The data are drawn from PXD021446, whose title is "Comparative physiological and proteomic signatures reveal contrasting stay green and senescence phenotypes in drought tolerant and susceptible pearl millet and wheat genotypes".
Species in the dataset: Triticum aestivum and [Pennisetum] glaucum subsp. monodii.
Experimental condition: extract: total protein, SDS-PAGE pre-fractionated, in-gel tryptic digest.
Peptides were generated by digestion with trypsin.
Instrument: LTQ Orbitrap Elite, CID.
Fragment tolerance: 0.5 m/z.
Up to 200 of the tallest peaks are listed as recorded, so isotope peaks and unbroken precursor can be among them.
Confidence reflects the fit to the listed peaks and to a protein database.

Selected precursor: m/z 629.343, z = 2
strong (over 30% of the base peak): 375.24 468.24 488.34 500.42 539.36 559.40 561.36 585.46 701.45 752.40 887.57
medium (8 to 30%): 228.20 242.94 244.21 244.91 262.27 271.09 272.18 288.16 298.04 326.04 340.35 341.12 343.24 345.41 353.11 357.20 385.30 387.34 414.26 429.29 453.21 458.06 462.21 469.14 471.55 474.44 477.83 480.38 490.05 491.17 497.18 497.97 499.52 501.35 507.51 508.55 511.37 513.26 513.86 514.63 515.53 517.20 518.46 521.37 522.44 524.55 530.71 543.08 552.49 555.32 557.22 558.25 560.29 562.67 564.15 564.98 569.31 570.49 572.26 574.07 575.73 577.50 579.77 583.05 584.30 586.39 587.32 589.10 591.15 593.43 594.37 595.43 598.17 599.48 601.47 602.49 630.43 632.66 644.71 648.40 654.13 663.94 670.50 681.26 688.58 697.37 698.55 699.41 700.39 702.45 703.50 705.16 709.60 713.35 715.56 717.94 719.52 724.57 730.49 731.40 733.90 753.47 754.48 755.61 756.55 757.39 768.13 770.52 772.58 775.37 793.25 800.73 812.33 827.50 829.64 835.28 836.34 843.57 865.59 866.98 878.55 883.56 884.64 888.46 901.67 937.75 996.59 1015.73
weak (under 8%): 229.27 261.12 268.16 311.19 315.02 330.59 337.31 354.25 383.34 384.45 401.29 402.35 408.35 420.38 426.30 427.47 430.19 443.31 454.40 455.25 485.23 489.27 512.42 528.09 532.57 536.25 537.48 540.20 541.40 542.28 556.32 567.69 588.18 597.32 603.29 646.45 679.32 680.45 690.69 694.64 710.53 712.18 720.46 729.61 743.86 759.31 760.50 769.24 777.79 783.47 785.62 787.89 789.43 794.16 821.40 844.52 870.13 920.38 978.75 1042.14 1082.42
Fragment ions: 262.27: y(2)+, 343.24: a(3)+, 375.24: y(3)+, 468.24: b(4)-H2O+, 488.34: y(4)+, 489.27: y(4)+ iso1, 539.36: b(5)-H2O+, 541.40: y(5)-H2O+, 557.22: b(5)+, 559.40: y(5)+, 560.29: y(5)+ iso1, 699.41: b(7)+, 701.45: y(7)+, 702.45: y(7)+ iso1, 752.40: b(8)-H2O+, 753.47: b(8)-H2O+ iso1, 772.58: y(8)+, 883.56: b(9)+, 884.64: b(9)+ iso1, 887.57: y(9)+, 888.46: y(9)+ iso1, 996.59: b(10)+
Proposed peptide: ELQDAAAALLSR (99%)
Formula: C53H92N16O19
Calculated monoisotopic mass: 1256.6725 Da
Intensity explained: 25%
Bonds covered: 7 of 11
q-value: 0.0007
Precursor neutral mass: 1256.671 Da
Order not fixed by the main ion series: E1-Q3, S11-R12